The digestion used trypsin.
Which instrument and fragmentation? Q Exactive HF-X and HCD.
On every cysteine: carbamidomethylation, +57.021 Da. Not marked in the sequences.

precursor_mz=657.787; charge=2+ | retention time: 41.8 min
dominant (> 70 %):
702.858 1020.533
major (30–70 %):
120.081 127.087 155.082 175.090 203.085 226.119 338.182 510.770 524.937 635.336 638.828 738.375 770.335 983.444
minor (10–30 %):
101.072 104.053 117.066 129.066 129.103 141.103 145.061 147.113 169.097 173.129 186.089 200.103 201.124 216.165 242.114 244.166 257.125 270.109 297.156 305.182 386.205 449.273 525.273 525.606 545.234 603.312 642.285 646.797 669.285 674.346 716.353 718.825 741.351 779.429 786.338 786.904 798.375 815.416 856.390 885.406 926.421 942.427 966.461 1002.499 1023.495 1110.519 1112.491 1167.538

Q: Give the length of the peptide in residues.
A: Residues: 12.

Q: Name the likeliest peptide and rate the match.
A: MAEGGVTSEDYR (99%)

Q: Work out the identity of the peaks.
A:
104.053	imm. M
175.090	a2
203.085	b2
338.182	y2
545.234	b6
669.285	y5
770.335	y6
926.421	y8
983.444	y9
1112.491	y10

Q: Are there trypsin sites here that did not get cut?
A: Zero missed sites.

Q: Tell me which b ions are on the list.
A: b2 and b6.

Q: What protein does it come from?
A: Ataxin-3 (Atxn3, Q9CVD2), residues 48 to 59.